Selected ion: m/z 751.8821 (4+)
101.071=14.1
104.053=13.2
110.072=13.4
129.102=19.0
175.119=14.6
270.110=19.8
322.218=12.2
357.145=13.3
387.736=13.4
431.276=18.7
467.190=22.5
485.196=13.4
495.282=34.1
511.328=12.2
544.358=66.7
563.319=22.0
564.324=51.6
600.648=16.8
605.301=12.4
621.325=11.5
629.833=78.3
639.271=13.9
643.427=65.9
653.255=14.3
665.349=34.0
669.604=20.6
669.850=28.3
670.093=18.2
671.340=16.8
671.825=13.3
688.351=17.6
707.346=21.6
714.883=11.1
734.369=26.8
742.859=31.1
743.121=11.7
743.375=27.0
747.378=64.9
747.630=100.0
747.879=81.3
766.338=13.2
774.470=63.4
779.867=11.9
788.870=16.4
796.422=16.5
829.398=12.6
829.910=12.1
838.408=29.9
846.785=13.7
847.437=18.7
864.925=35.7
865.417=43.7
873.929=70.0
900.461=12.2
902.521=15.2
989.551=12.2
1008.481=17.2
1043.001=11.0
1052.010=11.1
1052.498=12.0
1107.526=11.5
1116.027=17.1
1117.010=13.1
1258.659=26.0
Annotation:
- 747.630: parent-NH3++++
- 747.879: parent-NH3++++ M+1
- 629.833: y11++
- 873.929: b16++
- 544.358: y4
- 643.427: y5
- 747.378: parent-H2O++++
- 774.470: y6
- 865.417: b8
- 864.925: b16-H2O++
- 495.282: y8++
- 665.349: y12++
- 838.408: b15++
- 669.850: y24++++ M+1
- 1258.659: y11
- 467.190: b4
- 707.346: b13++
- 669.604: y24++++
- 270.110: internal-PGD
- 431.276: y3
- 1008.481: b19++
- 1116.027: b21++
- 671.340: y18+++
- 600.648: y16+++
- 796.422: y14++
- 788.870: b14++
- 902.521: y7
- 175.119: y1
- 653.255: b6
- 101.071: immonium Q
- 846.785: y23+++
- 387.736: y6++
- 110.072: immonium H
- 671.825: b12++
- 104.053: immonium M
- 766.338: b7
- 829.398: b15-H2O++
- 322.218: y5++
- 989.551: y8
- 900.461: y16++
- 779.867: b14-H2O++
- 621.325: y11-NH3++
- 1107.526: b21-NH3++
- 1052.010: b20++
- 714.883: y13++
- 1043.001: b20-H2O++
Best hit: EAEHGEIVKPDHAYVAPGDSQMVLQKR
Chance of being right: 99%
Modifications: none; Chemical formula: C130H206N38O42S; Calculated monoisotopic mass: 3003.4873 Da; Error: +4.0 ppm; Share of listed intensity explained: 79%; Protein: Protein-glutamate methylesterase/protein-glutamine glutaminase (cheB, P62647); Order not shown by the fragments: E1-E3, G5-E6, P10-D11, P17-D19, Q25-K26

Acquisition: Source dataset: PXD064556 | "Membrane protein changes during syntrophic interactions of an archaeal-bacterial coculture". Organisms in this study: Nitratidesulfovibrio vulgaris str. Hildenborough and Methanococcus maripaludis S2. Sample conditions: treatment: monoculture; material: whole cells; medium: CCMA medium, anaerobic, 37 °C; time: stationary phase. Digestion of the proteins employed trypsin. How were the spectra acquired? On Orbitrap Exploris 480, using HCD.